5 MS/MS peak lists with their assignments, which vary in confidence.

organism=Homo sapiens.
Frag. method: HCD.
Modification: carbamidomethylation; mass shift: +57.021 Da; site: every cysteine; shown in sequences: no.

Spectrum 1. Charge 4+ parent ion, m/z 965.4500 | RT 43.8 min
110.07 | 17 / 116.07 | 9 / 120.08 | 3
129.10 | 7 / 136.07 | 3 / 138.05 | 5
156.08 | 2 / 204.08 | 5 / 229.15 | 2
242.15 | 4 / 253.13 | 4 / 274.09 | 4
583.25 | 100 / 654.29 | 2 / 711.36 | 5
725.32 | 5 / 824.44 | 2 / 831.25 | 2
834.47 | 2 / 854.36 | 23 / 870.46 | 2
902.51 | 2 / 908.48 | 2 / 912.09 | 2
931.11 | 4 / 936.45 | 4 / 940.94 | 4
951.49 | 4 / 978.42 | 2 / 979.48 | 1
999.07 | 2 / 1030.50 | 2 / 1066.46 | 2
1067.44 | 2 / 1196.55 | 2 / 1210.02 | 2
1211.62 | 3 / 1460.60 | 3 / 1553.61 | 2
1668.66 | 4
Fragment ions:
116.07 → y1
253.13 → y2
711.36 → y6
824.44 → y7
951.49 → y17^2
1030.50 → y19^2
654.29 → b5-NH3
725.32 → b6-NH3
854.36 → b7-NH3
110.07 → Imm-H
136.07 → Imm-Y
Potential peptides: {"QREEQAEPDGTEDADKSAYLMGLNSADLLKGLCHP": "60%", "something else": "40%"}
Measured neutral mass: 3857.771 Da

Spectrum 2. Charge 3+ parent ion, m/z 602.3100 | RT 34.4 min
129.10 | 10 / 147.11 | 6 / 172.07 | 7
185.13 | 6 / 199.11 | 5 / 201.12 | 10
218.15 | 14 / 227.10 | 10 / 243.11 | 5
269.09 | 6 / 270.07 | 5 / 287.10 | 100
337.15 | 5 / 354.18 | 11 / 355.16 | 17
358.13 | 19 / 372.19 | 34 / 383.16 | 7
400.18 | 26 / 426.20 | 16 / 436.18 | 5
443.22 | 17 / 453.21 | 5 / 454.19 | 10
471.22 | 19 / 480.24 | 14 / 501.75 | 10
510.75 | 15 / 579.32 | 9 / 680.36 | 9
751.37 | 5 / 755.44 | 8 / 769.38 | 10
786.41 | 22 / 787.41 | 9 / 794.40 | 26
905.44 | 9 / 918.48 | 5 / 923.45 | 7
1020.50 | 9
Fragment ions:
147.11 → y1
218.15 → y2
480.24 → y4
579.32 → y5
680.36 → y6
794.40 → y7
129.10 → y1-H2O
201.12 → y2-NH3
905.44 → y8-NH3
501.75 → y9-NH3^2
354.18 → b3-NH3
443.22 → int. QNTV
Potential peptides: {"KNQVAMNPQNTVFDAK": "90%"}
Modified residues: none; Bonds covered: 6 of 15; Organism: Homo sapiens; Measured neutral mass: 1803.908 Da

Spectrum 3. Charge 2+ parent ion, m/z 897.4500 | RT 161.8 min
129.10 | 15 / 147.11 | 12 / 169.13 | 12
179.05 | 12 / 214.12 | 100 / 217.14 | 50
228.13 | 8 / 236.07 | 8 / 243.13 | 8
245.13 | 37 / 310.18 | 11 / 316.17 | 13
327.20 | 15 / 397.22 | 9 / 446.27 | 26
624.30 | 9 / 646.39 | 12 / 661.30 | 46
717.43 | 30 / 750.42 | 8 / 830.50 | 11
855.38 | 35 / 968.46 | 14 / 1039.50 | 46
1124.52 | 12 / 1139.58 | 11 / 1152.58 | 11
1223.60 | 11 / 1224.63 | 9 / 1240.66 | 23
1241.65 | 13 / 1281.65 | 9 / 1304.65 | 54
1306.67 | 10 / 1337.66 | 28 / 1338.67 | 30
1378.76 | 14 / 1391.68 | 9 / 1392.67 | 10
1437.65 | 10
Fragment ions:
179.05 → y1
236.07 → y2
661.30 → y7
855.38 → y9
968.46 → y10
1039.50 → y11
1152.58 → y12
1223.60 → y13
1337.66 → y15
214.12 → b2
327.20 → b3
310.18 → b3-NH3
624.30 → b7-NH3
228.13 → int. NI
243.13 → int. IE
1338.67 → y15 13C
Potential peptides: {"VNIEGGAIALGHPLGASGC with an M+1 precursor": "90%"}
Modified residues: only the fixed ones; Bonds covered: 11 of 18; Organism: Homo sapiens; Measured neutral mass: 1792.885 Da (M+1 peak)

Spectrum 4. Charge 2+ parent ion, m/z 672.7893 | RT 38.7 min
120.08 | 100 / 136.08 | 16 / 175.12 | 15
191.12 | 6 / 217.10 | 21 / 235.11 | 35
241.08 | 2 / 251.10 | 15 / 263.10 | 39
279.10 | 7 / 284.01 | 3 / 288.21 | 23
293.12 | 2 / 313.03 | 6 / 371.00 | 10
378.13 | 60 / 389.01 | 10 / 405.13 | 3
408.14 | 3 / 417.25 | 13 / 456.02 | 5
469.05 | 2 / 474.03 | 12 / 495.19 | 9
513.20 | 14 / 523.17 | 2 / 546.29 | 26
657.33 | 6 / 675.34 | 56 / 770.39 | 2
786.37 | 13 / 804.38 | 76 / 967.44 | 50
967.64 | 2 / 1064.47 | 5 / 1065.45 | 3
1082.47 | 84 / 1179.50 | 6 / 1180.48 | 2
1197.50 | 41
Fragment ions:
175.12 → y1
288.21 → y2
417.25 → y3
546.29 → y4
675.34 → y5
804.38 → y6
967.44 → y7
1082.47 → y8
1197.50 → y9
263.10 → b2
378.13 → b3
657.33 → y5-H2O
786.37 → y6-H2O
1064.47 → y8-H2O
1065.45 → y8-NH3
1180.48 → y9-NH3
235.11 → a2
251.10 → int. DY-CO
279.10 → int. DY
293.12 → int. YE
408.14 → int. DYE
523.17 → int. DDYE
120.08 → Imm-F
136.08 → Imm-Y
Potential peptides: {"FDDYEEEEIR": "50%", "FDDYEEEELR": "50%"}
Measured neutral mass: 1343.564 Da

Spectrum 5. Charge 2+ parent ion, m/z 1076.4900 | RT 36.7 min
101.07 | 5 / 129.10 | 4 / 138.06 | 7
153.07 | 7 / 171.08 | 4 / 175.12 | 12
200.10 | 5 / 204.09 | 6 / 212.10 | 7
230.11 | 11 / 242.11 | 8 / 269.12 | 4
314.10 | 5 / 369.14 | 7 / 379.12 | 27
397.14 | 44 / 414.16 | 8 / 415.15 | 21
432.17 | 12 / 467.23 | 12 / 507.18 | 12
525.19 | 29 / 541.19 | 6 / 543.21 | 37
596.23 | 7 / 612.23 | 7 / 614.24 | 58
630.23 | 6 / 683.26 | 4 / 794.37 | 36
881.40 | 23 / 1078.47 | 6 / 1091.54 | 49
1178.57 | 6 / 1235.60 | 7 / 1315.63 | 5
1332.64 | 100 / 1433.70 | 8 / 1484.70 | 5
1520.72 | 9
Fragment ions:
175.12 → y1
467.23 → y3
794.37 → y6
881.40 → y7
1091.54 → y9
1178.57 → y10
1235.60 → y11
1332.64 → y12
1433.70 → y13
1520.72 → y14
432.17 → b4
1315.63 → y12-NH3
314.10 → b3-NH3
414.16 → b4-H2O
415.15 → b4-NH3
543.21 → b5-NH3
614.24 → b6-NH3
101.07 → a1
200.10 → int. QA
212.10 → int. TQ-H2O
230.11 → int. TQ
242.11 → int. PGS
Potential peptides: {"QDSTQASTPGSPLSPTEYER with an M+1 precursor": "50%", "QDSTQ(+0.98)ASTPGSPLSPTEYER": "35%", "something else": "15%"}
Organism: Homo sapiens; Measured neutral mass: 2150.965 Da (M+1 peak)